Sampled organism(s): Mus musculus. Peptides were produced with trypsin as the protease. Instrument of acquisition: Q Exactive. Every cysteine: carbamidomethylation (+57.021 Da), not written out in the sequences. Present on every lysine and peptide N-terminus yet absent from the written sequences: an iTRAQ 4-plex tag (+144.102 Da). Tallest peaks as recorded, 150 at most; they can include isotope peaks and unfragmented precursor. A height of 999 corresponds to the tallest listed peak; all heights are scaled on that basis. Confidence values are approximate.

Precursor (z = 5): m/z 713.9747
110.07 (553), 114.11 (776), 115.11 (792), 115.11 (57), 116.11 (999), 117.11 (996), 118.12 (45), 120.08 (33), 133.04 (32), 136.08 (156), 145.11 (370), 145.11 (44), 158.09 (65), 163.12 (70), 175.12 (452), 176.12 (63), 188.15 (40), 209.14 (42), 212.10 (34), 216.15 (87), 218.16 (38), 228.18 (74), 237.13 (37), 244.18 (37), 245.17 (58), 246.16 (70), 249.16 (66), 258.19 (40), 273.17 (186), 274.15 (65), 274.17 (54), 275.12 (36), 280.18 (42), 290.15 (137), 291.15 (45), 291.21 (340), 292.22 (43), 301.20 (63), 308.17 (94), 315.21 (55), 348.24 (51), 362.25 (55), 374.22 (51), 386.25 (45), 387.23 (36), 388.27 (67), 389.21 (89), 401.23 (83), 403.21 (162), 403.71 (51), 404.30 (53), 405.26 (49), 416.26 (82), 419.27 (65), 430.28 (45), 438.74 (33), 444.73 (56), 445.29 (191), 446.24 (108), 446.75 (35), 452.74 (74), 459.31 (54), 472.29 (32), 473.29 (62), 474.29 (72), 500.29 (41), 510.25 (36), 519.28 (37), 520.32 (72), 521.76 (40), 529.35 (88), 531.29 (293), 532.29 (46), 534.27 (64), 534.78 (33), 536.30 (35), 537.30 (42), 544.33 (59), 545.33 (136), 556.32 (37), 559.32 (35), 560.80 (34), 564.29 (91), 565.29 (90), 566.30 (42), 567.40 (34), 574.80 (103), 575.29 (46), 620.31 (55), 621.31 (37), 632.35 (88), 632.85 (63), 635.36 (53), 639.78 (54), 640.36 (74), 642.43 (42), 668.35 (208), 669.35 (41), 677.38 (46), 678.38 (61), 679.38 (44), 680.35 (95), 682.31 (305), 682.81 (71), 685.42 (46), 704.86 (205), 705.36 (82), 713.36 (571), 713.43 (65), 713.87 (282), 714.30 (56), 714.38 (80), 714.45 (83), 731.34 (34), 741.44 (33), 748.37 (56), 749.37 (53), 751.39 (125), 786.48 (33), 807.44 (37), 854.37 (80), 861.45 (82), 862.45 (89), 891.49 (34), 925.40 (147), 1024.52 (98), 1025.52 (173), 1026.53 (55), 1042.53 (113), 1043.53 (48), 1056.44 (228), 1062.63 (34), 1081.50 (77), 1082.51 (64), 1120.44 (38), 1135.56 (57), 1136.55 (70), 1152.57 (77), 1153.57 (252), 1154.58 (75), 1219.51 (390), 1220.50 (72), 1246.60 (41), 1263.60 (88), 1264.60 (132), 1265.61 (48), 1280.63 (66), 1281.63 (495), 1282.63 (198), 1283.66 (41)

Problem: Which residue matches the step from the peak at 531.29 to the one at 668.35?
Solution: Observed difference: 137.06. Matching residue: histidine (H). Residue mass: 137.06.

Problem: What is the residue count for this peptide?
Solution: 28 residues long.

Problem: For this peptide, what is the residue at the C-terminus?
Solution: Lysine, K.

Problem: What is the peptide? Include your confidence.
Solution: ALSDHHVYLEGTLLKPNM(ox)VTPGHACTQK
Assignment confidence: confident
Lower-ranked matches: none close

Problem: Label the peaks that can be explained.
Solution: 116.11 -> reporter ion | 117.11 -> reporter ion | 115.11 -> reporter ion | 114.11 -> reporter ion | 110.07 -> H immonium | 145.11 -> intact tag | 291.21 -> y1 | 531.29 -> b4 | 668.35 -> b5 | 403.21 -> b6 2+ | 136.08 -> Y immonium | 751.39 -> y5 | 1042.53 -> y8 | 1024.52 -> y8-H2O | 680.35 -> y4 | 216.15 -> b1 | 416.26 -> b3 | 640.36 -> a5 | 452.74 -> b7 2+ | 520.32 -> y3 | 388.27 -> a3 | 419.27 -> y2 | 534.27 -> b8 2+ | 115.11 -> reporter ion | 444.73 -> y6 2+ | 403.71 -> b6 2+ M+1 | 1043.53 -> y8 M+1 | 532.29 -> b4 M+1 | 118.12 -> reporter ion M+1 | 292.22 -> y1 M+1 | 669.35 -> b5 M+1 | 521.76 -> y8 2+ | 188.15 -> a1 | 534.78 -> b8 2+ M+1 | 133.04 -> C(cam) immonium

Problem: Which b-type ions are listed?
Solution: b1, b3, b4, b5, b6, b7 and b8.

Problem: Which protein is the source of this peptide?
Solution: Fructose-bisphosphate aldolase A (Aldoa, P05064), residues 216 to 243 (other genes whose proteins hold it: 1).

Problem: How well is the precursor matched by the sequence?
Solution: Theoretical m/z = 713.9782, thus error = -4.9 ppm.